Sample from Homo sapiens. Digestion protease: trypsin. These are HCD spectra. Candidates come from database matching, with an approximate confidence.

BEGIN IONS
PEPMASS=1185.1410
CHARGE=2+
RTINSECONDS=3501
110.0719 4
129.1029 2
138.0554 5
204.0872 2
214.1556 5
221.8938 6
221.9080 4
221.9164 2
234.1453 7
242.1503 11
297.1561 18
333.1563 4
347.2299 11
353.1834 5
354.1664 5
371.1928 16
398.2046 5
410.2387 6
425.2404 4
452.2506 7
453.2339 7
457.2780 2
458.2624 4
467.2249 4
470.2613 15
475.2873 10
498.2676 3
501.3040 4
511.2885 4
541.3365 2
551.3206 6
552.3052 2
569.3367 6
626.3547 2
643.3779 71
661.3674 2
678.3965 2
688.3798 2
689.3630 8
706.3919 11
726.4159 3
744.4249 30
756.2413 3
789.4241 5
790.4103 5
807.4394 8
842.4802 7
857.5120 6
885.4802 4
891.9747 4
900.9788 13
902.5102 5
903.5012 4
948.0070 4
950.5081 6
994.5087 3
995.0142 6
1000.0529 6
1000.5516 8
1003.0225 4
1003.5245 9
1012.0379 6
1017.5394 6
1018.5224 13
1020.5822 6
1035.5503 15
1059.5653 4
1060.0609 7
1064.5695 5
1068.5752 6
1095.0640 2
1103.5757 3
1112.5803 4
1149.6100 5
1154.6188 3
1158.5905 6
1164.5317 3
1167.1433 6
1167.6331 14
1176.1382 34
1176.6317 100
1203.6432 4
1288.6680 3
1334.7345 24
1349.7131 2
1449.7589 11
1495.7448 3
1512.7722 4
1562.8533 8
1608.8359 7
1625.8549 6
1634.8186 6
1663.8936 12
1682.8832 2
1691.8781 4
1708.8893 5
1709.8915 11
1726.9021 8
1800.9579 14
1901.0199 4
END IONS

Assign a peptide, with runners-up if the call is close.
QLEVVHTLDGKEYITPAQISK - 0.99

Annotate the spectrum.
110.0719 Imm-H, 129.1029 y1-H2O+, 214.1556 a2+, 234.1453 y2+, 242.1503 b2+, 297.1561 internal-PAQ, 347.2299 y3+, 353.1834 b3-H2O+, 354.1664 b3-NH3+, 371.1928 b3+, 398.2046 internal-TPAQ, 410.2387 internal-PAQI, 452.2506 b4-H2O+, 453.2339 b4-NH3+, 457.2780 y4-H2O+, 458.2624 y4-NH3+, 467.2249 internal-HTLD, 470.2613 b4+, 475.2873 y4+, 541.3365 a5+, 551.3206 b5-H2O+, 552.3052 b5-NH3+, 569.3367 b5+, 626.3547 y6-NH3+, 643.3779 y6+, 678.3965 a6+, 688.3798 b6-H2O+, 689.3630 b6-NH3+, 706.3919 b6+, 726.4159 y7-H2O+, 744.4249 y7+, 789.4241 b7-H2O+, 790.4103 b7-NH3+, 807.4394 b7+, 857.5120 y8+, 891.9747 y16-H2O++, 900.9788 y16++, 902.5102 b8-H2O+, 903.5012 b8-NH3+, 948.0070 b17++, 950.5081 y17++, 1000.0529 y18++, 1000.5516 y18++ M+1, 1003.0225 b18-H2O++, 1003.5245 b18-NH3++, 1012.0379 b18++, 1017.5394 b9-H2O+, 1018.5224 b9-NH3+, 1020.5822 y9+, 1035.5503 b9+, 1059.5653 b19-H2O++, 1060.0609 b19-NH3++, 1064.5695 y19++, 1068.5752 b19++, 1103.5757 b20-NH3++, 1149.6100 y10+, 1176.1382 precursor-H2O++, 1176.6317 precursor-NH3++, 1203.6432 b11-NH3+, 1334.7345 y12+, 1349.7131 b12+, 1449.7589 y13+, 1495.7448 b13-NH3+, 1512.7722 b13+, 1562.8533 y14+, 1608.8359 b14-NH3+, 1625.8549 b14+, 1663.8936 y15+, 1708.8893 b15-H2O+, 1709.8915 b15-NH3+, 1726.9021 b15+, 1800.9579 y16+